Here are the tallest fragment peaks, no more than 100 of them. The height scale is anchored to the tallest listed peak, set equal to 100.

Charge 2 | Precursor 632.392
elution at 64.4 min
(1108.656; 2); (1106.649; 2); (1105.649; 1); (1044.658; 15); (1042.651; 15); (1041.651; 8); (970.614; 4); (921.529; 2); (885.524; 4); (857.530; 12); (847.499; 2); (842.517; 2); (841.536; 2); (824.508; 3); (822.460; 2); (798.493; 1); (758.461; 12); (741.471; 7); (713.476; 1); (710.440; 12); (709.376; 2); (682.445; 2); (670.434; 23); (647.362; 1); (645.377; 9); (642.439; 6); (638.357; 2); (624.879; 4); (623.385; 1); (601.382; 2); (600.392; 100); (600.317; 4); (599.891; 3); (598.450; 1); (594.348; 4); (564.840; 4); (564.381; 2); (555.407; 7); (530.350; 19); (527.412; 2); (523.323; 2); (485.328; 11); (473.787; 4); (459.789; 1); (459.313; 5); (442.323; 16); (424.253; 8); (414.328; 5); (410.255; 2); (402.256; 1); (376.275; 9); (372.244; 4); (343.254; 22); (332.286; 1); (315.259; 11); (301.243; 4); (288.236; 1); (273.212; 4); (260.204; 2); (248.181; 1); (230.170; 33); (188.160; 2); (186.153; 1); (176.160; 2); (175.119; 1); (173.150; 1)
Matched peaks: 376.28 y1 +K(+229.16), 594.35 y3 +AM(+15.99), 709.38 y4 +D, 822.46 y5 +L, 921.53 y6 +V, 343.25 b1 +(+229.16)-L, 442.32 b2 +V, 555.41 b3 +L, 670.43 b4 +D, 741.47 b5 +A, 459.31 y2-CH4SO, 530.35 y3-CH4SO, 645.38 y4-CH4SO, 758.46 y5-CH4SO, 857.53 y6-CH4SO, 824.51 b6-CH4SO, 315.26 a1, 414.33 a2, 527.41 a3, 642.44 a4, 713.48 a5, 600.39 precursor-CH4SO(2+), 623.39 precursor-H2O(2+), 230.17 intact tag
Sequence: (+229.16)-LVLDAM(+15.99)K(+229.16)
Estimated probability: 0.99
Modified residues: a TMT 6/10/11-plex tag on the N-terminus, oxidation on M6 and a TMT 6/10/11-plex tag on K7; Chemical formula: C51[13C]8H104N10[15N]2O15S; Theoretical neutral mass: 1262.7674 Da; Explained intensity: 68%; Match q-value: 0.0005; Precursor neutral mass: 1262.769 Da; Residues whose order the peaks leave open: none

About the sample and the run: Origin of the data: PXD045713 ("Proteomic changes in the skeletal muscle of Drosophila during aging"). Species: Drosophila melanogaster. The sample: run type: fraction series; strain: w1118; material: thorax (skeletal muscle), male; mixed conditions: age 1 week and 8 weeks; fraction: 9. Digestion: trypsin. Instrument: Orbitrap Fusion (fragmentation by HCD).